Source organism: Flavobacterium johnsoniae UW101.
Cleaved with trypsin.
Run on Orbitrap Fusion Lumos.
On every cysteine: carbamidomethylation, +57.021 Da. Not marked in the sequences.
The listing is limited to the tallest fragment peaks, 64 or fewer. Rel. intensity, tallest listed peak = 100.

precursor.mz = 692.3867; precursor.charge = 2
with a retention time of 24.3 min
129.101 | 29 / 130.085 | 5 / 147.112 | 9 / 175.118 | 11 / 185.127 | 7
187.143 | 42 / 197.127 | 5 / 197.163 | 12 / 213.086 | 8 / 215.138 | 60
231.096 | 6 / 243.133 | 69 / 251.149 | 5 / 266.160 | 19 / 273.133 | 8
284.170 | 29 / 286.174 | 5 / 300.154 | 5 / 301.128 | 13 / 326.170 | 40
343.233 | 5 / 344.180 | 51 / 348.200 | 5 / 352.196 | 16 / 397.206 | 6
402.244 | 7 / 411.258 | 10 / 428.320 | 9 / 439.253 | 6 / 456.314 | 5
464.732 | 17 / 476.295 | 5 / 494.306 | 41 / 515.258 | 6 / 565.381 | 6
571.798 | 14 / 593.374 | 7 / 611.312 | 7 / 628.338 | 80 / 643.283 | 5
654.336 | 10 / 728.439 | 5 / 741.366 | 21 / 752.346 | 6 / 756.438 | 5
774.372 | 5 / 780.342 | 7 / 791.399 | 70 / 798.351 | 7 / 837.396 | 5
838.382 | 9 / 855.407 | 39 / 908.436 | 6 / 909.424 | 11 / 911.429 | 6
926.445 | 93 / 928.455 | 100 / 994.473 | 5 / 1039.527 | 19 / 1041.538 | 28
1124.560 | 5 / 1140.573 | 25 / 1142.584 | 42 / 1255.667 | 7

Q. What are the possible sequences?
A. KITIHYPEQVR
Estimated confidence: high, 99%
Close rivals: none

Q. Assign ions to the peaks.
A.
| m/z | ion |
|---|---|
| 175.118 | y_1 |
| 343.233 | b_3 |
| 352.196 | int TIH |
| 402.244 | y_3 |
| 428.320 | a_4 |
| 456.314 | b_4 |
| 464.732 | y_7++ |
| 515.258 | int TIHY |
| 565.381 | a_5 |
| 571.798 | y_9++ |
| 593.374 | b_5 |
| 611.312 | y_5-NH3 |
| 628.338 | y_5 |
| 728.439 | a_6 |
| 756.438 | b_6 |
| 774.372 | y_6-NH3 |
| 791.399 | y_6 |
| 911.429 | y_7-NH3 |
| 928.455 | y_7 |
| 1041.538 | y_8 |
| 1142.584 | y_9 |
| 1255.667 | y_10 |
Probable co-eluting peptide: LETIANSCPIHK, charge 2, m/z 691.85; its peaks: y_1 147.112, b_2 243.133, y_2 284.170, b_3 344.180, y_4 494.306, y_5 654.336, y_6 741.366, y_7 855.407, y_8 926.445, y_9 1039.527, y_10 1140.573